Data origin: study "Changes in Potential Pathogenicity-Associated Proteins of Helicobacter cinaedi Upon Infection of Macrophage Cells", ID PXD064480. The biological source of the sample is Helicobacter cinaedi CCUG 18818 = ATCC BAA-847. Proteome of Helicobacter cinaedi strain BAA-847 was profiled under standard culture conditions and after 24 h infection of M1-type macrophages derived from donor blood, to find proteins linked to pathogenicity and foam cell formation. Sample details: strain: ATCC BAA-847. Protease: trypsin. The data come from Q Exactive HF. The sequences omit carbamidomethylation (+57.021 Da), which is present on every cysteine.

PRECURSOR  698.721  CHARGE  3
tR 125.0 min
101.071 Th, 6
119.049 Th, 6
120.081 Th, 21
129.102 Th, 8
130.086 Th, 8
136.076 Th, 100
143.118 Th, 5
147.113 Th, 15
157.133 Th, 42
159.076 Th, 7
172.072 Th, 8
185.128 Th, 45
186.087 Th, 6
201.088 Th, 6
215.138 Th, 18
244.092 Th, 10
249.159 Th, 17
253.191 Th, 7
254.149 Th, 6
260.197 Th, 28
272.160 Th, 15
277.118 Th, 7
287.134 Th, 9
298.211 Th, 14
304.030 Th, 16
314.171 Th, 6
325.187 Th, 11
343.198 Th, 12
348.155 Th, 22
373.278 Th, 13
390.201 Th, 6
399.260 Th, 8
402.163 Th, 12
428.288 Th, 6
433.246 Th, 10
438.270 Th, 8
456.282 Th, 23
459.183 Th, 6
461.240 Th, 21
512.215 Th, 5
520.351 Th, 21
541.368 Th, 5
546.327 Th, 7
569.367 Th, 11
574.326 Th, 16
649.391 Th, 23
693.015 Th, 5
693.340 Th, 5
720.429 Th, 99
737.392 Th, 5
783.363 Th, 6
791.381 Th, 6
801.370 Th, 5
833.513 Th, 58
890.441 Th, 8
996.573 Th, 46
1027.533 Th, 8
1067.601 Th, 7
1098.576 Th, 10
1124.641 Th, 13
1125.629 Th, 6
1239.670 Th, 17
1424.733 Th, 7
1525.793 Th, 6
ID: ALITGITGQDGAYLAEFLLK (99%)
PTMs: none; Matched intensity: 83%; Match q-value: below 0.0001; Precursor neutral mass: 2093.141 Da; Order not fixed by the main ion series: A1-L2, G8-Q9
What each peak is:
101.071 Th, 6 "imm. Q"
119.049 Th, 6 "n/a"
120.081 Th, 21 "imm. F"
129.102 Th, 8 "y1-H2O"
130.086 Th, 8 "y1-NH3"
136.076 Th, 100 "imm. Y"
143.118 Th, 5 "n/a"
147.113 Th, 15 "y1"
157.133 Th, 42 "a2"
159.076 Th, 7 "internal-TG"
172.072 Th, 8 "n/a"
185.128 Th, 45 "b2"
186.087 Th, 6 "internal-GQ"
201.088 Th, 6 "internal-AE"
215.138 Th, 18 "internal-IT"
244.092 Th, 10 "internal-QD"
249.159 Th, 17 "n/a"
253.191 Th, 7 "n/a"
254.149 Th, 6 "internal-ITG-H2O"
260.197 Th, 28 "y2"
272.160 Th, 15 "internal-ITG"
277.118 Th, 7 "internal-EF"
287.134 Th, 9 "internal-TGQ"
298.211 Th, 14 "b3"
304.030 Th, 16 "n/a"
314.171 Th, 6 "internal-LAE"
325.187 Th, 11 "n/a"
343.198 Th, 12 "n/a"
348.155 Th, 22 "internal-AEF"
373.278 Th, 13 "y3"
390.201 Th, 6 "internal-EFL"
399.260 Th, 8 "b4"
402.163 Th, 12 "internal-TGQD"
428.288 Th, 6 "a5"
433.246 Th, 10 "n/a"
438.270 Th, 8 "b5-H2O"
456.282 Th, 23 "b5"
459.183 Th, 6 "n/a"
461.240 Th, 21 "internal-LAEF"
512.215 Th, 5 "n/a"
520.351 Th, 21 "y4"
541.368 Th, 5 "a6"
546.327 Th, 7 "n/a"
569.367 Th, 11 "b6"
574.326 Th, 16 "n/a"
649.391 Th, 23 "y5"
693.015 Th, 5 "n/a"
693.340 Th, 5 "n/a"
720.429 Th, 99 "y6"
737.392 Th, 5 "n/a"
783.363 Th, 6 "n/a"
791.381 Th, 6 "n/a"
801.370 Th, 5 "n/a"
833.513 Th, 58 "y7"
890.441 Th, 8 "n/a"
996.573 Th, 46 "y8"
1027.533 Th, 8 "b11"
1067.601 Th, 7 "y9"
1098.576 Th, 10 "b12"
1124.641 Th, 13 "y10"
1125.629 Th, 6 "n/a"
1239.670 Th, 17 "y11"
1424.733 Th, 7 "y13"
1525.793 Th, 6 "y14"